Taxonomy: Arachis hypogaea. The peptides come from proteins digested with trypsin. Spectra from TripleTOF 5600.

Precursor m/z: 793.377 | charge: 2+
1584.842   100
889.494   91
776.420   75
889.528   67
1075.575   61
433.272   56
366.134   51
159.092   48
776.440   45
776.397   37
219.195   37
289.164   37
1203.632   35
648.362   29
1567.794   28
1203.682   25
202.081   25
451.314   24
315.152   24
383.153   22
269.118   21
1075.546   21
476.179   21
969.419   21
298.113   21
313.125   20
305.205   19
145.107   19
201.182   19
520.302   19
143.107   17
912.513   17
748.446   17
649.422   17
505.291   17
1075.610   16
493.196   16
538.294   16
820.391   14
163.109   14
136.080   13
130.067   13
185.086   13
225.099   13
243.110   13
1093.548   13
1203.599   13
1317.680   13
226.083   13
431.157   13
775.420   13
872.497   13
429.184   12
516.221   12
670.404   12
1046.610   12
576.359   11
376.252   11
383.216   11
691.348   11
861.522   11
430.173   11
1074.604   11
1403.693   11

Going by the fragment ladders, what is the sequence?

A precursor at m/z 793.377 with charge 2+ means a neutral mass of 1584.739 Da.

b ladder (N-terminus first), start = proton (1.007):
b1 433.272: +432.265 = Q with the terminal +304.21
b2 520.302: +87.030 = S
b3 648.362: +128.060 = Q
b4 776.420: +128.058 = Q
b5 889.494: +113.074 = L/I
b6 1075.575: +186.081 = W
b7 1203.632: +128.057 = Q
b8 1317.680: +114.048 = N
Last b -> MH+ - H2O (whole peptide): 250.06 = maybe C + M(+15.99); order not shown

Putting the steps together: [iTRAQ8plex]-QSQQLWQN[250.06 Da]. This is not a full sequence. L is written for L/I.

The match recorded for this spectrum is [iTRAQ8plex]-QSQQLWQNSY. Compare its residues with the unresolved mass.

Gap 250.06 -> SY (250.095)
Its calculated mass is 1584.784 Da, and the precursor gives 1584.739.

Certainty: firm, 99%
Assigned peaks:
Imm-W: 159.092
y2: 269.118
y3-NH3: 366.134
y3: 383.153
internal WQN: 429.184
b1: 433.272
y4-H2O: 493.196
internal WQNS: 516.221
b2: 520.302
b3: 648.362
b4: 776.420
b5: 889.494
b6: 1075.575
b7: 1203.632
b8: 1317.680